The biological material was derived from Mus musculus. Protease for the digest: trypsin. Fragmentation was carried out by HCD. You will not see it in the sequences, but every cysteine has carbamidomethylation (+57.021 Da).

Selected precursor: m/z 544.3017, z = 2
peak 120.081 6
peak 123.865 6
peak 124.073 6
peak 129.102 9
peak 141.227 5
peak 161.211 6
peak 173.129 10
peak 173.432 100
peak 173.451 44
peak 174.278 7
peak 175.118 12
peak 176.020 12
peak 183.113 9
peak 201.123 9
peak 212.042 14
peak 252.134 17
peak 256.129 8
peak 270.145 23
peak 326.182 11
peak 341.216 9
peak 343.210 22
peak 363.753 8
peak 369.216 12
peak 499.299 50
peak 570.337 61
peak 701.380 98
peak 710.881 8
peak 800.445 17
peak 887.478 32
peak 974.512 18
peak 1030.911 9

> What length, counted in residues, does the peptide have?
Length: 11 residues.

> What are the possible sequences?
1. LSSVMAGVPAR | 99%

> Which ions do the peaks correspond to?
175.118 y1
343.210 y3
499.299 y5
570.337 y6
701.380 y7
800.445 y8
887.478 y9
974.512 y10
201.123 b2
326.182 y3-17
183.113 b2-18
270.145 b3-18
369.216 b4-18
173.129 a2